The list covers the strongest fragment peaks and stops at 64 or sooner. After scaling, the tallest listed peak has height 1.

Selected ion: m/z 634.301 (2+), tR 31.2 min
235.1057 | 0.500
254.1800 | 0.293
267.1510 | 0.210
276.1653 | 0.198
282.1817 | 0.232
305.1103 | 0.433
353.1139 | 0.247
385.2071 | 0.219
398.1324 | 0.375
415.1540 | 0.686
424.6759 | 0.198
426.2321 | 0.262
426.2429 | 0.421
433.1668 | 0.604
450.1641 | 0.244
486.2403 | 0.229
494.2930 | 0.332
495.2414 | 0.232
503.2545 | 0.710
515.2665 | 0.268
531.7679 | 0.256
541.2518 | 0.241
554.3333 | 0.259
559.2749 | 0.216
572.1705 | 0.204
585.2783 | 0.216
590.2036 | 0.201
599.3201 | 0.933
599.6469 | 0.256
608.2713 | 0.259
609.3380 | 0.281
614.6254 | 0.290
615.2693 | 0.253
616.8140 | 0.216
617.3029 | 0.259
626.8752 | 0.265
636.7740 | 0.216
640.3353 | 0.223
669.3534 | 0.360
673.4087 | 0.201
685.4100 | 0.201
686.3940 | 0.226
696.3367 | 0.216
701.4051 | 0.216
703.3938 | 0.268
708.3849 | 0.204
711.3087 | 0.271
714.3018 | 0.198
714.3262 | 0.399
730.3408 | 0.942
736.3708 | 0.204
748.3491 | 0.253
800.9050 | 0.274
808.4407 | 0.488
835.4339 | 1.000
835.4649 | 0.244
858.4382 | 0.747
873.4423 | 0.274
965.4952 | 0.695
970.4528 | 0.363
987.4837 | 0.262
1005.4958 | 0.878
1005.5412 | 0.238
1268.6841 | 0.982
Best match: DFFKPTVQDGN
Chance of being right: 0.99
Modified residues: none
Formula: C57H82N14O19
Calculated monoisotopic mass: 1266.5881 Da
Bonds covered: 6 of 10
Protein: 2-oxoglutarate-dependent ethylene/succinate-forming enzyme (CCNA_00200, A0A0H3C4P2)
Residues: 157-167
Protein's organism: Caulobacter vibrioides
Peptide ends: one end was not made by the enzyme
Order not fixed by the main ion series: D1-F2, P5-T6, D9-N11
Fragment assignments: 835.43 = b7, 730.34 = y7, 1005.50 = y9, 858.44 = y8, 503.25 = y9++, 415.15 = y4-H2O, 433.17 = y4, 235.11 = a2, 305.11 = y3, 987.48 = y9-H2O, 617.30 = b5-H2O, 615.27 = y6-H2O, 559.27 = b10-H2O++, 736.37 = b6

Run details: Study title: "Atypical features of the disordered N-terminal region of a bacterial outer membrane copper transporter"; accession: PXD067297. Sampled organism(s): Caulobacter vibrioides NA1000. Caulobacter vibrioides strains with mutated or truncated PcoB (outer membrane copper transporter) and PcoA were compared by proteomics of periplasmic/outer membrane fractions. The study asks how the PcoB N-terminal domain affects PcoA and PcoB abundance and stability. The sample: strain: NA1000; medium: PYE. For digestion, trypsin was used. Note that the instrument was timsTOF Pro.